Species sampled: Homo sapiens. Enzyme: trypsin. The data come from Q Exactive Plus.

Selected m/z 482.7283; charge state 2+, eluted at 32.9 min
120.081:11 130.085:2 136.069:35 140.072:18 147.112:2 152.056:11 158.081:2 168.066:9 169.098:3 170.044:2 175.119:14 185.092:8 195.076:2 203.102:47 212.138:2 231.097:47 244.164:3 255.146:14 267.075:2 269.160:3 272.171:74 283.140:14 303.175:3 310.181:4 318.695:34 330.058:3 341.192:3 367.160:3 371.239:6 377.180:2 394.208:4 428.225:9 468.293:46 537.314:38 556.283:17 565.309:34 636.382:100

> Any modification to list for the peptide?
Yes, the peptide bears phosphorylation on S4.

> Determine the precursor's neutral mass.
963.442 Da, which is the difference m/z − 1.00728 multiplied by 2.

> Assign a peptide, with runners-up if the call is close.
TEVS(+79.97)PVPR (confident, 99%)

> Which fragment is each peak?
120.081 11 ?
130.085 2 ?
136.069 35 ?
140.072 18 ?
147.112 2 ?
152.056 11 ?
158.081 2 ?
168.066 9 ?
169.098 3 ?
170.044 2 ?
175.119 14 y1
185.092 8 ?
195.076 2 ?
203.102 47 a2
212.138 2 ?
231.097 47 b2
244.164 3 ?
255.146 14 y2-17
267.075 2 VS(+79.97) internal
269.160 3 y5-98^2
272.171 74 y2
283.140 14 ?
303.175 3 ?
310.181 4 ?
318.695 34 y6-98^2
330.058 3 ?
341.192 3 ?
367.160 3 ?
371.239 6 y3
377.180 2 ?
394.208 4 ?
428.225 9 ?
468.293 46 y4
537.314 38 y5-98
556.283 17 ?
565.309 34 ?
636.382 100 y6-98

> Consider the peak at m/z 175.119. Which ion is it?
The ion observed at m/z 175.119 is y1. It represents the last residue (R), charge 1+.

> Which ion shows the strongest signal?
The peak at m/z 636.382 comes from y6-98, that is, the last 6 residues (VSPVPR), charge 1+ after loss of phosphoric acid.

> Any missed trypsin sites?
No missed cleavages.